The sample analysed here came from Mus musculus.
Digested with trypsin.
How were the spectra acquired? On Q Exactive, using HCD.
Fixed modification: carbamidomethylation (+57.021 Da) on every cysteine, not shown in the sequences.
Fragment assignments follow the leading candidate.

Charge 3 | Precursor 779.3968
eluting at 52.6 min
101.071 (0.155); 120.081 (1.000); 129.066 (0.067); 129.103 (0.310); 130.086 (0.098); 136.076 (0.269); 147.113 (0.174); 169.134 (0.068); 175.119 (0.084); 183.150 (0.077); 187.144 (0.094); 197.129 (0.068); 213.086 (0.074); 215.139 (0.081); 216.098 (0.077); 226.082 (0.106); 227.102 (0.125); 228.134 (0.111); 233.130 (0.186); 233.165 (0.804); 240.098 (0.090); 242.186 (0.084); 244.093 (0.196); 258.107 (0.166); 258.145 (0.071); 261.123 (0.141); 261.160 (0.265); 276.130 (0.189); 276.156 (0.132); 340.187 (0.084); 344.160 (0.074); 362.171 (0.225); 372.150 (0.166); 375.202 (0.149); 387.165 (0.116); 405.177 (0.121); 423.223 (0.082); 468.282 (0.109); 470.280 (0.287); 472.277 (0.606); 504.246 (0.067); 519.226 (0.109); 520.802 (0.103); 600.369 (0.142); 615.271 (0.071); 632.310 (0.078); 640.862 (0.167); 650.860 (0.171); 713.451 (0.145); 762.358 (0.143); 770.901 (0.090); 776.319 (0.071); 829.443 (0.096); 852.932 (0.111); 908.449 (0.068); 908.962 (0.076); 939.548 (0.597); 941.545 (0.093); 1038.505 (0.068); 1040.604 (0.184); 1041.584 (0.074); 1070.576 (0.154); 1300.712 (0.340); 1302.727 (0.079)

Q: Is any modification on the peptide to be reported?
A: Negative.

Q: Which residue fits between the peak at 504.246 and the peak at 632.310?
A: The gap equals 128.064 and corresponds to glutamine (Q), which has a residue mass of 128.059.

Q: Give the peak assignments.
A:
147.11: y1
276.16: y2
472.28: y4
600.37: y5
713.45: y6
939.55: y8
470.28: y8++
1040.60: y9
520.80: y9++
1300.71: y11
650.86: y11++
852.93: y14++
1038.51: y17++
261.16: b2
375.20: b3
504.25: b4
632.31: b5
129.10: y1-H2O
130.09: y1-NH3
258.15: y2-H2O
770.90: y13-NH3++
908.45: y15-NH3++
615.27: b5-NH3
762.36: b6-NH3
233.17: a2
169.13: int. PV-CO
197.13: int. PV
216.10: int. NE-CO
226.08: int. NE-H2O
227.10: int. EP
228.13: int. LN
233.13: int. PY-CO
240.10: int. EQ-H2O
242.19: int. LK
244.09: int. NE
258.11: int. EQ
261.12: int. PY
340.19: int. PEL
344.16: int. PYT-H2O
362.17: int. PYT
372.15: int. NEQ
387.17: int. EQF-H2O
405.18: int. EQF
468.28: int. PELK
101.07: immonium Q
120.08: immonium F
136.08: immonium Y

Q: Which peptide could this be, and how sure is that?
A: FLNEQFQEPYTPELKPVEK (prob. 99%)